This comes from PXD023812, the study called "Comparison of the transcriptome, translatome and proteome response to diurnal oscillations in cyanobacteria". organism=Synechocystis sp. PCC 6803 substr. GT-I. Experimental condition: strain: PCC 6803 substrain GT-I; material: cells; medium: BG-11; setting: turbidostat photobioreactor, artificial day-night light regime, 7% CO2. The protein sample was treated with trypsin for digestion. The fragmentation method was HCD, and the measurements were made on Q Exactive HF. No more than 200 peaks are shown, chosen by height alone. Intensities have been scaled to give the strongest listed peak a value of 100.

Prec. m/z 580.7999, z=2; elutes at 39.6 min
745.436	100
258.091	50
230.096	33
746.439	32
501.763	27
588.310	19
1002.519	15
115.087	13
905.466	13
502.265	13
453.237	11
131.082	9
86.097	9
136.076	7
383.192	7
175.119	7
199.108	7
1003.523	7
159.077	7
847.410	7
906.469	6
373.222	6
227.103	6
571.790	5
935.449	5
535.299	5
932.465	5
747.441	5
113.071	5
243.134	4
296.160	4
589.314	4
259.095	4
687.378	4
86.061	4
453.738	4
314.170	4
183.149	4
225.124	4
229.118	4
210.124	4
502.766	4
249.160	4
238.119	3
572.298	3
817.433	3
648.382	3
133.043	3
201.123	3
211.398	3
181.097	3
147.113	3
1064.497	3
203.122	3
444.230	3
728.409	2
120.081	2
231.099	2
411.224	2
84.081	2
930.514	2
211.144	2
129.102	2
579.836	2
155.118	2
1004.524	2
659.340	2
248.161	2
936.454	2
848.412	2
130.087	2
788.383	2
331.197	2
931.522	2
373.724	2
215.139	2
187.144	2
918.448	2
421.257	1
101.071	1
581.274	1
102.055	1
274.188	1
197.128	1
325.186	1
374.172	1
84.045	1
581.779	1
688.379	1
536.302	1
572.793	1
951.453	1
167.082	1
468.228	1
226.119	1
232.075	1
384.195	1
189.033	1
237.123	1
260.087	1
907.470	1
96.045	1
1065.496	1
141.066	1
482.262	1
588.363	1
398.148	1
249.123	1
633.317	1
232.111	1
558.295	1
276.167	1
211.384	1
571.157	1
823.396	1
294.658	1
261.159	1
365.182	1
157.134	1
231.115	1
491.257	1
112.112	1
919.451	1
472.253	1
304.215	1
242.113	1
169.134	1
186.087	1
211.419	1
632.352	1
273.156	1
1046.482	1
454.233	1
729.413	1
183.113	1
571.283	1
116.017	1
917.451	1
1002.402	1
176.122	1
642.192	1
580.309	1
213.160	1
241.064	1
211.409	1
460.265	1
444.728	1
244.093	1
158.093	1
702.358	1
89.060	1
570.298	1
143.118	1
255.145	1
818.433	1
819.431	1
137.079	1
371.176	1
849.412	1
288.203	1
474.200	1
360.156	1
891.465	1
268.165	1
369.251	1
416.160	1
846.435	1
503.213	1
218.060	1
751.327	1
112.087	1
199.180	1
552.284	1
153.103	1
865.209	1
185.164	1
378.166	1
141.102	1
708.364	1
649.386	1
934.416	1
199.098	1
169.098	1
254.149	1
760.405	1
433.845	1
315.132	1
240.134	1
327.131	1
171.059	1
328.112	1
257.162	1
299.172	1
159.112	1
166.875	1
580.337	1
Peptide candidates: {"GTPC(cam)PINFVR": "99%"}
Modifications: carbamidomethylation on C4
Molecular formula: C51H81N15O14S
Theoretical neutral mass: 1159.5808 Da
Error: +3.8 ppm
Intensity explained: 65%
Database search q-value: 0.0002
Protein: Ssl1707 protein (ssl1707, P74781)
Protein positions: 14-23
Species: Synechocystis sp.
Observed mass: 1159.585 Da
What each peak is: 745.436 y6; 258.091 internal-PC(cam); 230.096 internal-PC(cam)-CO; 746.439 y6 isotope; 501.763 y8 2+; 1002.519 y8; 905.466 y7; 502.265 y8 2+ isotope; 453.237 y7 2+; 131.082 a2; 86.097 imm L/I; 175.119 y1; 199.108 internal-TP; 1003.523 y8 isotope; 159.077 b2; 906.469 y7 isotope; 373.222 y6 2+; 571.790 precursor-H2O 2+; 535.299 y4; 747.441 y6 2nd isotope; 259.095 internal-PC(cam) isotope; 453.738 y7 2+ isotope; 183.149 internal-PI-CO; 502.766 y8 2+ 2nd isotope; 238.119 b3-H2O; 648.382 y5; 133.043 imm C(cam); 181.097 internal-TP-H2O; 728.409 y6-NH3; 120.081 imm F; 231.099 internal-PC(cam)-CO isotope; 211.144 internal-PI; 1004.524 y8 2nd isotope; 373.724 y6 2+ isotope; 421.257 y3; 274.188 y2; 325.186 internal-PIN; 536.302 y4 isotope; 468.228 internal-PC(cam)PI; 907.470 y7 2nd isotope; 141.066 b2-H2O; 398.148 b4-H2O; 472.253 internal-PINF; 729.413 y6-NH3 isotope; 176.122 y1 isotope; 158.093 y1-NH3; 371.176 internal-C(cam)PI; 416.160 b4; 112.087 imm R-NH3; 552.284 y9 2+; 649.386 y5 isotope; 257.162 y2-NH3